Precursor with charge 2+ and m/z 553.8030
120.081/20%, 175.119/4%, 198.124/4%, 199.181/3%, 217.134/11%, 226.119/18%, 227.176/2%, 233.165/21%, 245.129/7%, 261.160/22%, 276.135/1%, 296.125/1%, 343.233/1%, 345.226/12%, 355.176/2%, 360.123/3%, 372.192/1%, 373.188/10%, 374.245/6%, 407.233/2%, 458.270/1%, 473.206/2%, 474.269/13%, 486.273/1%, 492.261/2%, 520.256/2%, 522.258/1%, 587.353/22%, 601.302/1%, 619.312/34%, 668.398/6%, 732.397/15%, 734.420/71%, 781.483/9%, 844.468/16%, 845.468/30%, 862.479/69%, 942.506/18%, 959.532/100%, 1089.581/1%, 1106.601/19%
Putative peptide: FPQFLEGIR
P(correct): 0.99
Precursor mass error: -0.5 ppm; Share of listed intensity explained: 79%; Backbone bonds with an ion: 7 of 8; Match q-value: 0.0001; Measured neutral mass: 1105.591 Da
Peak identities: {"immonium F": 120.081, "y1": 175.119, "internal-PQ-CO": 198.124, "a2": 217.134, "internal-PQ": 226.119, "internal-FL-CO": 233.165, "b2": 245.129, "internal-FL": 261.160, "internal-QF": 276.135, "y3": 345.226, "b3-H2O": 355.176, "b3": 373.188, "y4": 474.269, "internal-PQFL": 486.273, "a4": 492.261, "b4": 520.256, "y5": 587.353, "y6": 734.420, "y7-H2O": 844.468, "y7": 862.479, "y8-NH3": 942.506, "y8": 959.532, "parent": 1106.601}

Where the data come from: The study covers Spodoptera frugiperda and Trichoplusia ni. Recorded for this sample: strain: High Five; material: cells; extract: tryptic peptides, high pH reversed-phase prefractionated; method: MaxQuant Andromeda peak list, HCD FTMS. For digestion, trypsin was used. Multiply charged fragments may be listed at their singly charged m/z, since the data were charge-deconvoluted.